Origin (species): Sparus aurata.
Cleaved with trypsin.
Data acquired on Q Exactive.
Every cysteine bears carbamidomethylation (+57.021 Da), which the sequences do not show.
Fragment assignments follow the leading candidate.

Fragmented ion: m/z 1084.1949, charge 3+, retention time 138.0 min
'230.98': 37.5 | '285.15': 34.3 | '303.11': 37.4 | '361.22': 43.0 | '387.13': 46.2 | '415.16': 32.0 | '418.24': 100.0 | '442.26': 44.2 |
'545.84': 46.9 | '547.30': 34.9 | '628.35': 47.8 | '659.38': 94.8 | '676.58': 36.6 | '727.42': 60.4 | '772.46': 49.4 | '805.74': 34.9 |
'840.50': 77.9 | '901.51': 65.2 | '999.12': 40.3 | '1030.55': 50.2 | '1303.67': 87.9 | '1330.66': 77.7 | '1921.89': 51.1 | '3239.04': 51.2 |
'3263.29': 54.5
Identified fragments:
| m/z | ion |
|---|---|
| 361.22 | y3 +SVR |
| 418.24 | y4 +G |
| 659.38 | y6 +QI |
| 772.46 | y7 +L |
| 901.51 | y8 +E |
| 1030.55 | y9 +E |
| 1303.67 | y11 +SW |
| 628.35 | b5 |
| 727.42 | b6 +V |
| 840.50 | b7 +I |
| 1330.66 | b11 |
Best match: FRPNIVISDCQPFEEDSWEELQIGSVR (highly likely, 90%)
Formula: C143H216N38O47S | Calculated mass: 3249.5401 Da | Precursor mass error: +7.0 ppm | Share of listed intensity explained: 56% | Bond coverage: 11 of 26 | Protein's organism: Sparus aurata | Neutral mass: 3249.563 Da